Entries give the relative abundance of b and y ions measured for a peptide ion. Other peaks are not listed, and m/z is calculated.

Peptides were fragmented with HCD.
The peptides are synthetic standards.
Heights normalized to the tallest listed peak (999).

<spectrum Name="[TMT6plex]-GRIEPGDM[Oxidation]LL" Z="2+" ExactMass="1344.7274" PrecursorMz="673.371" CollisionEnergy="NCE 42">
<mz>477.764 954.521 685.419 132.102 245.186 420.250 443.293 551.282 391.740</mz>
<intensity>999 80 40 30 30 30 30 30 20</intensity>
<assignment>"b7++" "b7" "b4" "y1" "y2" "b6++" "b2" "b8++" "b5++"</assignment>
</spectrum>

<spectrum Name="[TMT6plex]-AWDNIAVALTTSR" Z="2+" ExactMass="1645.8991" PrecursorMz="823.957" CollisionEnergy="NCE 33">
<mz>602.314 1045.600 301.207 900.478 1346.706 818.473 716.357 999.546 829.441 1070.583 1160.627 175.119 487.287 747.436 648.367 931.557 1183.667 464.246 1472.795 577.330 363.199 1284.715 262.151</mz>
<intensity>999 999 769 609 579 460 440 380 360 360 340 320 300 240 190 170 170 120 100 80 70 60 50</intensity>
<assignment>"b3" "y10" "b1" "b6" "y12" "y8" "b4" "b7" "b5" "b8" "y11" "y1" "b2" "y7" "y6" "y9" "b9" "y4" "b12" "y5" "y3" "b10" "y2"</assignment>
</spectrum>

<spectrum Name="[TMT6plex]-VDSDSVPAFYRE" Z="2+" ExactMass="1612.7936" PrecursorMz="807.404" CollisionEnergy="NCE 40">
<mz>646.325 733.357 444.266 968.484 832.425 329.239 782.383 1170.543 304.162 1000.515 467.225 531.298 1285.570 614.293 881.452 929.478 685.330 1083.510 733.878 1147.583 1310.647 148.060</mz>
<intensity>999 959 709 609 599 380 370 270 160 160 130 110 90 80 80 70 40 40 30 30 30 20</intensity>
<assignment>"b4" "b5" "b2" "y8" "b6" "b1" "y6" "y10" "y2" "b8" "y3" "b3" "y11" "y4" "y7" "b7" "y5" "y9" "b11++" "b9" "b10" "y1"</assignment>
</spectrum>

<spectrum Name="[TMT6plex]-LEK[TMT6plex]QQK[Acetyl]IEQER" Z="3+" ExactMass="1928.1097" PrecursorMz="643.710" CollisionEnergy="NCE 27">
<mz>175.119 628.392 684.934 749.456 878.006 543.340 432.220 729.417 479.310 793.939 415.281 343.254 674.347 472.297 813.485 561.263 844.452 972.511</mz>
<intensity>999 699 639 559 490 390 330 290 230 210 200 180 170 160 160 100 100 70</intensity>
<assignment>"y1" "b6++" "b7++" "b8++" "b10++" "b5++" "y3" "y9++" "b4++" "y10++" "b3++" "b1" "y5" "b2" "b9++" "y4" "y6" "y7"</assignment>
</spectrum>

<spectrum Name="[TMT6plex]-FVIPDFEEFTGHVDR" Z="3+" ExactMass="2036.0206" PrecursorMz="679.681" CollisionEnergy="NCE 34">
<mz>589.391 801.471 684.342 583.295 476.307 831.411 960.453 175.119 948.539 342.675 389.214 416.209 526.273 263.640 1077.582 1089.496 377.239 724.826 1206.624 290.146 480.730 618.786 292.151 545.252 1351.591 1236.564</mz>
<intensity>999 629 509 390 340 310 250 220 160 140 120 120 120 100 100 100 90 70 70 60 50 40 30 30 30 20</intensity>
<assignment>"b3" "b5" "y6" "y5" "b2" "y7" "y8" "y1" "b6" "y6++" "y3" "y7++" "y4" "y4++" "b7" "y9" "b1" "y12++" "b8" "y2" "y8++" "y10++" "y5++" "y9++" "y11" "y10"</assignment>
</spectrum>

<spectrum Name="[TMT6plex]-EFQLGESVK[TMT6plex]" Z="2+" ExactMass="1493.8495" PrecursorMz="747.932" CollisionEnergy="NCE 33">
<mz>748.440 747.424 634.340 376.276 359.213 562.376 861.524 1136.651 506.281 933.488 1020.520 475.344 989.583 1119.588 691.419 804.445</mz>
<intensity>999 909 380 320 300 230 210 200 170 170 140 100 100 90 70 70</intensity>
<assignment>"y5" "b4" "b3" "y1" "b1" "y3" "y6" "y8" "b2" "b6" "b7" "y2" "y7" "b8" "y4" "b5"</assignment>
</spectrum>

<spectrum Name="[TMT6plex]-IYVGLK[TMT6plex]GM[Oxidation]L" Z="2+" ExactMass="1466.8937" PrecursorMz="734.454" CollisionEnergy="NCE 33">
<mz>343.254 566.878 506.318 605.386 595.389 668.907 1125.654 863.522 662.407 775.492 962.591 806.501 563.331</mz>
<intensity>999 519 480 400 210 200 180 160 140 100 70 20 10</intensity>
<assignment>"b1" "b6++" "b2" "b3" "b7++" "b8++" "y8" "y6" "b4" "b5" "y7" "y5" "y8++"</assignment>
</spectrum>

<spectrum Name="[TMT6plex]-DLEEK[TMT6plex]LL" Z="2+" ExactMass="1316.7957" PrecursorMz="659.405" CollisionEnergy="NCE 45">
<mz>345.197 587.324 716.366 458.281 602.444 537.316 731.486 487.310 860.529 973.613 593.858</mz>
<intensity>999 390 250 240 100 90 60 50 50 50 20</intensity>
<assignment>"b1" "b3" "b4" "b2" "y3" "b5++" "y4" "y6++" "y5" "y6" "b6++"</assignment>
</spectrum>